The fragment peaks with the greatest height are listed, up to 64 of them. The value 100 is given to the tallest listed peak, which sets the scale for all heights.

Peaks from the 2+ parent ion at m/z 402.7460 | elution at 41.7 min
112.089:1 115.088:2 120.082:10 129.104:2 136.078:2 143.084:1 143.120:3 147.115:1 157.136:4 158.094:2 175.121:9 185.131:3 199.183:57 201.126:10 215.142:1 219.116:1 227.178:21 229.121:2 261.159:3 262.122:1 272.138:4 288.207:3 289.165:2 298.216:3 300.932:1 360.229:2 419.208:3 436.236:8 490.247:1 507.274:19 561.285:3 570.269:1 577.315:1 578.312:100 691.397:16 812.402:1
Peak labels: y1 175.12, y2 289.17, y3 436.24, y4 507.27, y5 578.31, y6 691.40, b2 227.18, b3 298.22, y1-NH3 158.09, y2-NH3 272.14, y3-NH3 419.21, y4-NH3 490.25, y5-NH3 561.29, a2 199.18, internal-AA-CO 115.09, internal-AA 143.08, internal-LA-CO 157.14, internal-LA 185.13, internal-AF 219.12, internal-FN 262.12, Imm-R-NH3 112.09, Imm-F 120.08
Top candidate: LLAAFNR [99%]
Modified residues: none
Elemental formula: C37H61N11O9
Monoisotopic mass: 803.4654 Da
Explained intensity: 89%
Bonds covered: 6 of 6
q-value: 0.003
Source protein: ABC transporter substrate-binding protein/permease (KIJ07_05265, A0ABS7V4F1)
Precursor neutral mass: 803.477 Da
Order not fixed by the main ion series: none

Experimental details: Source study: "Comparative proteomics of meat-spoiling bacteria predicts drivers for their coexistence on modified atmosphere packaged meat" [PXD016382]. Sample conditions: material: bacterial cells; medium: meat simulation medium; time: exponential growth phase. Enzyme: trypsin. Mass spectrometer: Q Exactive HF-X. Fragmentation method: HCD.